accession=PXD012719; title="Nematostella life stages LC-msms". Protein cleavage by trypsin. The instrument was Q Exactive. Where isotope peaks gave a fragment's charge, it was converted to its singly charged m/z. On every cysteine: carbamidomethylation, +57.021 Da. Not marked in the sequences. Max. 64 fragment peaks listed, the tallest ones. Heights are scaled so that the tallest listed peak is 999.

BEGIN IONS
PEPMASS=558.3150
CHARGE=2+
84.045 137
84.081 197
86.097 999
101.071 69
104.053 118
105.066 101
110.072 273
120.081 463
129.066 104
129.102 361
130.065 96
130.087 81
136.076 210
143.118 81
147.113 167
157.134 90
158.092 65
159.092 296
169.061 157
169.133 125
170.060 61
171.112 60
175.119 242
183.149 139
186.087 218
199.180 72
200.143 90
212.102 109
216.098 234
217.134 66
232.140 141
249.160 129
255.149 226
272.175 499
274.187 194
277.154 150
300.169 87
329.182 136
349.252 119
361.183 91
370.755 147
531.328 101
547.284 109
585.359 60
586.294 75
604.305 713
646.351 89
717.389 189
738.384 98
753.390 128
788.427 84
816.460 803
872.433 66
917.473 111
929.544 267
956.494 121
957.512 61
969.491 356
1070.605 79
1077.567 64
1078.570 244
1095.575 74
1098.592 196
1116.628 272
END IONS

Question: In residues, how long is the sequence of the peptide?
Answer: Residue count: 9.

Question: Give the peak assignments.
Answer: y1 +R at 175.119, y2 +V at 274.187, y4 +KE at 531.328, y5 +D at 646.351, y7 +GL at 816.460, y8 +L at 929.544, b2 +WL at 300.169, y1-17 at 158.092, a2 at 272.175, E-18 immonium at 84.045, K-17 immonium at 84.081, L/I immonium at 86.097, W immonium at 159.092

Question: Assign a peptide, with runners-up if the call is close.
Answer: WLGLDKEVR
P(correct): 0.99

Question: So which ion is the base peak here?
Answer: You are looking at L/I immonium at m/z 86.097, which corresponds to the immonium ion of leucine or isoleucine.

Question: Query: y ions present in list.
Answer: y1, y2, y4, y5, y7 and y8.

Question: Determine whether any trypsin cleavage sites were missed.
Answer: 1 left uncut: after K6.

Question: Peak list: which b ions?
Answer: b2.